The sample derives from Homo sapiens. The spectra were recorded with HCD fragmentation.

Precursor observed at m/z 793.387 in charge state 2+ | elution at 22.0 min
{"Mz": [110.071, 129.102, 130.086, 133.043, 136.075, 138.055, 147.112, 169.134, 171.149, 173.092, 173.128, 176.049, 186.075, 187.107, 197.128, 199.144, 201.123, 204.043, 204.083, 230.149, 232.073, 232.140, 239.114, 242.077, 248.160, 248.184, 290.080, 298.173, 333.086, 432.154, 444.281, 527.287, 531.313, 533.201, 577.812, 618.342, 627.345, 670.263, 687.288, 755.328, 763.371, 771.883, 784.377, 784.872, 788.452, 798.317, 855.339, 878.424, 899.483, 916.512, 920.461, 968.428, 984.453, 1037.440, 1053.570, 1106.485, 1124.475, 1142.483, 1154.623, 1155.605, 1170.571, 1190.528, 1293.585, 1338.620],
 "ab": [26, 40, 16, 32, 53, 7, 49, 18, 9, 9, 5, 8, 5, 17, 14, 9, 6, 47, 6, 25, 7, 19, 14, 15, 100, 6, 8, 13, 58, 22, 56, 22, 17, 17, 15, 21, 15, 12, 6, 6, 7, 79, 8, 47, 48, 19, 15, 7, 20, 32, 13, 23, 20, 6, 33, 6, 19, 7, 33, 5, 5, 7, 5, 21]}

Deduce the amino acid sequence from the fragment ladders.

The precursor sits at m/z 793.387 with charge 2+, so the neutral mass is 1584.759 Da.

y series, C-terminal residue first, counted from water plus a proton (19.018):
y1 147.112: +128.094 = K
y2 248.160: +101.048 = T
y4 444.281: +196.121 = possibly P + V (order not shown)
y5 531.313: +87.032 = S
y6 618.342: +87.029 = S
y8 788.452: +170.110 = possibly A + V, or G + L/I (order not shown)
y9 916.512: +128.060 = Q
y10 1053.570: +137.058 = H
y11 1154.623: +101.053 = T
Taking the last y ion from MH+ leaves 431.14 = an unread stretch

b ladder, read from the N-terminal end, beginning with a proton (1.007):
b1 204.043: +203.036 = C(+57.02) with the terminal +43.01
b2 333.086: +129.043 = E
b3 432.154: +99.068 = V
b4 533.201: +101.047 = T
b5 670.263: +137.062 = H
b6 798.317: +128.054 = Q
b7 855.339: +57.022 = G
b8 968.428: +113.089 = L/I
b10 1142.483: +174.055 = possibly S + S
b12 1338.620: +196.137 = possibly P + V (order not shown)
The gap from the last b ion to the whole peptide (MH+, less water) is 229.14, which corresponds to possibly K + T (order not shown)

So far the sequence reads (+43.01)-C(+57.02)EVTHQGLSS{196.137}TK, with masses in place of the unread parts. Read L as L or I.

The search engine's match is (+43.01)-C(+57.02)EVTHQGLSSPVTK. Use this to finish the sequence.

- PV: calculated 196.121, observed 196.137
The peptide's calculated mass is 1584.757 Da.

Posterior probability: 0.99
Peaks accounted for: 110.071 immonium H, 129.102 y1-18, 130.086 y1-17, 133.043 immonium C(cam), 147.112 y1, 169.134 internal-PV-28, 173.128 internal-VT-28, 176.049 a1, 197.128 internal-PV, 201.123 internal-VT, 204.043 b1, 230.149 y2-18, 239.114 internal-TH, 248.160 y2, 333.086 b2, 432.154 b3, 444.281 y4, 527.287 y10(2+), 531.313 y5, 533.201 b4, 577.812 y11(2+), 618.342 y6, 627.345 y12(2+), 670.263 b5, 784.377 precursor-18(2+), 784.872 precursor-17(2+), 788.452 y8, 798.317 b6, 855.339 b7, 899.483 y9-17, 916.512 y9, 968.428 b8, 1037.440 b9-18, 1053.570 y10, 1124.475 b10-18, 1142.483 b10, 1154.623 y11, 1338.620 b12